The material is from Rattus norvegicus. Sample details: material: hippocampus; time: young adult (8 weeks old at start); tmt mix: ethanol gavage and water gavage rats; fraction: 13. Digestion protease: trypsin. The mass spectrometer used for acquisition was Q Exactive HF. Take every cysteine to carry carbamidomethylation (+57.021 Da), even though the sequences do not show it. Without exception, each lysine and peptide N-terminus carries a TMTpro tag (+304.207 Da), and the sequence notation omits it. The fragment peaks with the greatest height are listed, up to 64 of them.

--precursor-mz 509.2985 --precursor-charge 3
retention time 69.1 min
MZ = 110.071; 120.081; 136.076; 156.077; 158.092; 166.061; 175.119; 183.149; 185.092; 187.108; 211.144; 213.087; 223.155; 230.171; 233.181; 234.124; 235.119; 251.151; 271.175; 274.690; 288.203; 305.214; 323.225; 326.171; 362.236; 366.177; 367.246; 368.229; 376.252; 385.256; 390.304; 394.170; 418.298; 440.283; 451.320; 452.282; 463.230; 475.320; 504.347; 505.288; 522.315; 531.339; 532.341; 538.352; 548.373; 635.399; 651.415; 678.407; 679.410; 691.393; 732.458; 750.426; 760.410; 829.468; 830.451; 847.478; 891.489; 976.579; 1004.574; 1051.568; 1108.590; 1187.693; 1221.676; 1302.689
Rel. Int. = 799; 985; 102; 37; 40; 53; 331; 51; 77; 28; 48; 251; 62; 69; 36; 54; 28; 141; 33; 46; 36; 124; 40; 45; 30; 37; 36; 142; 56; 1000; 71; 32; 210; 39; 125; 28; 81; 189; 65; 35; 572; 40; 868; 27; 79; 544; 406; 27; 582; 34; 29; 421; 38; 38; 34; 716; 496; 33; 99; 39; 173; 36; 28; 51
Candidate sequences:
- LGGFPDLHPLR 99%
Modifications: only the fixed ones | Calculated mass: 1524.8737 Da | Organism: Rattus norvegicus | Neutral mass: 1524.874 Da
Identified fragments:
110.071 immonium H
120.081 immonium F
158.092 y1-NH3
175.119 y1
183.149 int(PL-CO)
185.092 int(PD-CO)
211.144 int(PL)
213.087 int(PD)
223.155 int(LH-CO)
235.119 int(HP)
251.151 int(LH)
271.175 y2-NH3
288.203 y2
305.214 tag ion
326.171 int(PDL)
366.177 int(DLH)
367.246 y3-H2O
368.229 y3-NH3
385.256 y3
390.304 a1
418.298 b1
463.230 int(PDLH)
475.320 b2
504.347 a3
505.288 y4-NH3
522.315 y4
532.341 b3
635.399 y5
651.415 a4
679.410 b4
750.426 y6
829.468 y7-H2O
830.451 y7-NH3
847.478 y7
891.489 b6
976.579 a7
1004.574 b7
1051.568 y9
1108.590 y10